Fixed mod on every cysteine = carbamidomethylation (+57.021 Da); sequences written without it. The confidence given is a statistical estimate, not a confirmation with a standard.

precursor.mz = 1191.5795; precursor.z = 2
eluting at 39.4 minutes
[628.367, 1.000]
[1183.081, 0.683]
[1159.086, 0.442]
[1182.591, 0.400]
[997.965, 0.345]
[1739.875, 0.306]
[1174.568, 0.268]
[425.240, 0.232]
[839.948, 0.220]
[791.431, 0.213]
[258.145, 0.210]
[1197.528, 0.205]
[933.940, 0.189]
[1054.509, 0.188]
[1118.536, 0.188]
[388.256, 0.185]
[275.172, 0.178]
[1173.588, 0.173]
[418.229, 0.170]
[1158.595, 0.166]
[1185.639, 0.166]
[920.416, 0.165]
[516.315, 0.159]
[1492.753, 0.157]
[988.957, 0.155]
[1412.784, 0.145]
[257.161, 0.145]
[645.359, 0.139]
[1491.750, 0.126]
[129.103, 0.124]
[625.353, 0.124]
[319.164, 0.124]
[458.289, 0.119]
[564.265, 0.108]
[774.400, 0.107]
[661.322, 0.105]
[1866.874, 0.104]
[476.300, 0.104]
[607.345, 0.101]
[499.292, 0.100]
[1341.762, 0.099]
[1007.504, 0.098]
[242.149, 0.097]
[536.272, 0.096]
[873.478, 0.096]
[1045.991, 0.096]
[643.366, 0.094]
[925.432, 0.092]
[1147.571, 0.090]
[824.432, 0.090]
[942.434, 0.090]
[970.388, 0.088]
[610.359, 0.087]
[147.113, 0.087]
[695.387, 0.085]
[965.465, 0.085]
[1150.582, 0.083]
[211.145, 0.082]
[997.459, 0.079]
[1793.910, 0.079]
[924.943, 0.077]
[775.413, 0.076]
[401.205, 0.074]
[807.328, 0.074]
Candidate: Q[Deamidated]TMQVDEHARPQTTLEQLQK (prob. 65%); alternatively QTMQ[Deamidated]VDEHARPQTTLEQLQK (prob. 25%)
Same sequence; the site is what is uncertain.
Source protein: 3-ketoacyl-CoA thiolase, mitochondrial (ACAA2, P42765) | Observed mass: 2381.144 Da
Peak identities (top candidate):
- 1183.08: precursor-NH3²⁺
- 1182.59: precursor-H2O²⁺
- 997.97: b17²⁺
- 839.95: y14²⁺
- 258.15: y2-NH3
- 1197.53: b10
- 933.94: b16²⁺
- 1054.51: b18²⁺
- 1118.54: b19²⁺
- 388.26: y3
- 275.17: y2
- 1185.64: y10
- 516.32: y4
- 988.96: b17-H2O²⁺
- 1412.78: y12
- 257.16: y2-H2O
- 645.36: y5
- 129.10: y1-H2O
- 1866.87: b16
- 499.29: y4-NH3
- 1341.76: y11
- 242.15: internal-QL
- 1045.99: b18-NH3²⁺
- 925.43: b16-NH3²⁺
- 970.39: b8
- 147.11: y1
- 1793.91: y15
- 924.94: b16-H2O²⁺

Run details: Sample: Homo sapiens. The sample: material: liver tissue; method: LC-MS/MS, Q Exactive HF. The protease used was trypsin. Method used for fragmentation: HCD.